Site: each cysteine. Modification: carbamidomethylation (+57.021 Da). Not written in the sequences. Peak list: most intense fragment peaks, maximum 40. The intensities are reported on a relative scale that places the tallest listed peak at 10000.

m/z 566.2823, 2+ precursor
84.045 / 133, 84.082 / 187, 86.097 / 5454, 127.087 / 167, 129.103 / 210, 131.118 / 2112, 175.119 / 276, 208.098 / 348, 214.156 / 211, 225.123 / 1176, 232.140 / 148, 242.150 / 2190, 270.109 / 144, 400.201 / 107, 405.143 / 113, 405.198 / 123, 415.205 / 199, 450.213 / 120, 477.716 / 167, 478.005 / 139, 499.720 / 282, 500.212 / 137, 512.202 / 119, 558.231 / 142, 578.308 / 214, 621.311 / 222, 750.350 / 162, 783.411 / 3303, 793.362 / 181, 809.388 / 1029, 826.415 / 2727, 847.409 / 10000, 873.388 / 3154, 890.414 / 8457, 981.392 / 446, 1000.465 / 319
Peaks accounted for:
890.414,y8
86.097,imm L/I
873.388,y8-NH3
826.415,y8-CH4SO
242.150,b2
225.123,b2-NH3
1000.465,y9-H2O
175.119,y1
621.311,y5
214.156,a2
793.362,y7
232.140,y2
270.109,int PGD
84.045,imm Q-NH3
450.213,y4
Candidate sequences:
1) IQPGDK[+43.0058]M[+15.9949]AGR [strong, 85%]
Precursor error: -0.2 ppm
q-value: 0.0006
From protein: DNA-directed RNA polymerase subunit beta (rpoB, Q51561)
Location: 1077-1086
Observed mass: 1130.550 Da

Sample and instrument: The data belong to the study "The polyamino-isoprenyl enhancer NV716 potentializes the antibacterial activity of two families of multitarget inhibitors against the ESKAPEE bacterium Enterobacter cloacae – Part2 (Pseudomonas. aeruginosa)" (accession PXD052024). The biological material was derived from Pseudomonas aeruginosa BWHPSA046. Experimental condition: strain: PAO1; material: total cell lysate; extract: streptavidin enrichment of desthiobiotin-clicked proteins. Digested with trypsin. Instrument of acquisition: Q Exactive Plus. Charge deconvolution was applied to those fragments whose charge was readable.